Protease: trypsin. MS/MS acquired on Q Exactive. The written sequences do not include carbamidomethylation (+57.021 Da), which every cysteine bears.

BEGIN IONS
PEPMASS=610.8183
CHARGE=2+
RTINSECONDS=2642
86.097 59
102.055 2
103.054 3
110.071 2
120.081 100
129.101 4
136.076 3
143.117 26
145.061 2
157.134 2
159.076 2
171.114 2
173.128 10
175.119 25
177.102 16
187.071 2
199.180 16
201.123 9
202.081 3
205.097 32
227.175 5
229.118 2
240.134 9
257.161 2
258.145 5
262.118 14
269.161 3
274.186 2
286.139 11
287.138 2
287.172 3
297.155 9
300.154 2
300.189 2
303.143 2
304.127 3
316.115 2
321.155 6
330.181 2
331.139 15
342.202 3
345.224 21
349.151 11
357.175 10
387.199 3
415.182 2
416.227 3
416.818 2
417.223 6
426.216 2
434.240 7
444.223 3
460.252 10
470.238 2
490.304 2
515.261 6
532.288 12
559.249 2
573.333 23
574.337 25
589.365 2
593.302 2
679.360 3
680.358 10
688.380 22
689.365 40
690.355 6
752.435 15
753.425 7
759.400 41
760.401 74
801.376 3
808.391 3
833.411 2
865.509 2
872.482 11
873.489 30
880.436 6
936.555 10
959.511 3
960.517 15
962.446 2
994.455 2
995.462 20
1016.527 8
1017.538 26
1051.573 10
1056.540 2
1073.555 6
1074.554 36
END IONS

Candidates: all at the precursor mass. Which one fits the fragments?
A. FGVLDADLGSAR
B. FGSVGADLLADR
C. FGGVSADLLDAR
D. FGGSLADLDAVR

Candidate D: FGGSLADLDAVR. Totals of matched b and y ions: 5 for A, 4 for B, 6 for C and 13 for D.

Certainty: 99%
Fragment matches:
immonium L/I: 86.10
immonium F: 120.08
internal AV-CO: 143.12
internal GS: 145.06
internal AD-CO: 159.08
internal AV: 171.11
internal SL-CO: 173.13
y1: 175.12
a2: 177.10
internal AD: 187.07
internal SL: 201.12
internal GGS: 202.08
b2: 205.10
internal DL: 229.12
internal GSL-H2O: 240.13
y2-NH3: 257.16
internal GSL: 258.15
b3: 262.12
y2: 274.19
internal DAV: 286.14
internal LAD: 300.15
a4: 321.16
b4-H2O: 331.14
y3: 345.22
b4: 349.15
internal ADLD: 415.18
b5-H2O: 444.22
y4: 460.25
b6-H2O: 515.26
y5: 573.33
y7: 759.40
y8: 872.48
y9: 959.51
y10: 1016.53
y11-NH3: 1056.54
y11: 1073.56
Probable second peptide in the scan: LLDAEFPPYR, charge 2, m/z 610.82; its peaks: b2 227.18, b3 342.20, y4 532.29, y5 679.36, y8 994.46